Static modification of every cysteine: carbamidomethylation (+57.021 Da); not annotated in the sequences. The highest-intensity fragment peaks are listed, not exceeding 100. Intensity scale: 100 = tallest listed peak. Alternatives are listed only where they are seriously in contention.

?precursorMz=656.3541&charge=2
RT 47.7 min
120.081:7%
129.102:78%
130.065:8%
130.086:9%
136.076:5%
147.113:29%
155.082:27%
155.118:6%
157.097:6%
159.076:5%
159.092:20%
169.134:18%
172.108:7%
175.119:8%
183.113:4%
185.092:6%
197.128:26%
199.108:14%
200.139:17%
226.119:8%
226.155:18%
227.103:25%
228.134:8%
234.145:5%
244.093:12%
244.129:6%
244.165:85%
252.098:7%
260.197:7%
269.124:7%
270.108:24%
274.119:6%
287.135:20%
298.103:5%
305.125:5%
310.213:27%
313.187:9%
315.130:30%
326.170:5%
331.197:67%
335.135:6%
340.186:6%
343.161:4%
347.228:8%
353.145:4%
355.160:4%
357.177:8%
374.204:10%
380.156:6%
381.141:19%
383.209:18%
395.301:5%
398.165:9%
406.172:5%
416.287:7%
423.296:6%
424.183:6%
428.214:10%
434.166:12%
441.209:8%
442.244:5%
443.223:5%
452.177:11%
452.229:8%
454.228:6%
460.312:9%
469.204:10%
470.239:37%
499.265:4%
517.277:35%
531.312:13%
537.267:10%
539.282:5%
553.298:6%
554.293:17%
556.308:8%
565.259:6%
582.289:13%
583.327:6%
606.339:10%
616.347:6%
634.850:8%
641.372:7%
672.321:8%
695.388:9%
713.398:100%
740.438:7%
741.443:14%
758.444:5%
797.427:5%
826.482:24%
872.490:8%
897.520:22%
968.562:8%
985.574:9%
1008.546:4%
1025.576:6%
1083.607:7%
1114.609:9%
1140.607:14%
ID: (carb)-KDQALPVWSPK
Conf.: very high, 99%
PTMs: carbamylation on the N-terminus
Molecular formula: C60H94N16O17
Calculated monoisotopic mass: 1310.6983 Da
Precursor mass error: -3.5 ppm
Matched intensity: 56%
Species: Homo sapiens
Observed mass: 1310.694 Da
Residues whose order the peaks leave open: none
Fragment assignments: [(129.102, "y1-H2O"), (130.086, "y1-NH3"), (147.113, "y1"), (159.092, "imm(W)"), (172.108, "b1"), (226.155, "y2-H2O"), (244.165, "y2"), (269.124, "b2-H2O"), (270.108, "b2-NH3"), (287.135, "b2"), (310.213, "internal LPV"), (313.187, "y3-H2O"), (315.130, "internal DQA"), (331.197, "y3"), (383.209, "internal PVW"), (398.165, "b3-NH3"), (428.214, "internal DQAL"), (469.204, "b4-NH3"), (470.239, "internal PVWS"), (499.265, "y4-H2O"), (517.277, "y4"), (582.289, "b5-NH3"), (616.347, "y5"), (695.388, "y6-H2O"), (713.398, "y6"), (826.482, "y7"), (897.520, "y8"), (1008.546, "y9-NH3"), (1025.576, "y9"), (1140.607, "y10")]

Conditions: The sample comes from Homo sapiens. The enzyme used for digestion was trypsin. Frag. method: HCD.